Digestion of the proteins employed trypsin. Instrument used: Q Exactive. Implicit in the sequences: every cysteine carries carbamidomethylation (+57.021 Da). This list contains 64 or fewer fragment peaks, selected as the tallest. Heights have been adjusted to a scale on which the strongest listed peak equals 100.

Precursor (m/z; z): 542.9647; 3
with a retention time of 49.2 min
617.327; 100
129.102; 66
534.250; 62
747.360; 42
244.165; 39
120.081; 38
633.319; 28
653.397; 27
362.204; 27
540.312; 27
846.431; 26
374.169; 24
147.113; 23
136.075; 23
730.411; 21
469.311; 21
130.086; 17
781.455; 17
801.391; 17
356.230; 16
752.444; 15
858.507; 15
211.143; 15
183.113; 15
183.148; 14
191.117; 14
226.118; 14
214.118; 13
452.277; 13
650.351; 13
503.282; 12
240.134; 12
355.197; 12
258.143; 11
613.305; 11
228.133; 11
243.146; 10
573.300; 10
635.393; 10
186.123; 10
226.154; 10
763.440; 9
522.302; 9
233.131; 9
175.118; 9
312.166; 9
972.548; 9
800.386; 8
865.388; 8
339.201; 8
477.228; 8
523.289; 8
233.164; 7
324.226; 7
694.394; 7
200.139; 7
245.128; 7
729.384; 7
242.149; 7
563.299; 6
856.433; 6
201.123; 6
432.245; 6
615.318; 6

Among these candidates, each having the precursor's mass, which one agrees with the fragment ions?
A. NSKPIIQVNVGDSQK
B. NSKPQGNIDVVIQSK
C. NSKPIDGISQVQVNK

A (NSKPIIQVNVGDSQK).

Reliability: 0.98
Peak assignments:
m/z 129.102: y1-H2O
m/z 130.086: y1-NH3
m/z 147.113: y1
m/z 214.118: b4++
m/z 258.143: y2-NH3
m/z 312.166: b3-H2O
m/z 324.226: int. PII
m/z 362.204: y3
m/z 477.228: y4
m/z 522.302: b5-H2O
m/z 523.289: b5-NH3
m/z 534.250: y5
m/z 540.312: b5
m/z 633.319: y6
m/z 653.397: b6
m/z 747.360: y7
m/z 763.440: b7-H2O
m/z 781.455: b7
m/z 846.431: y8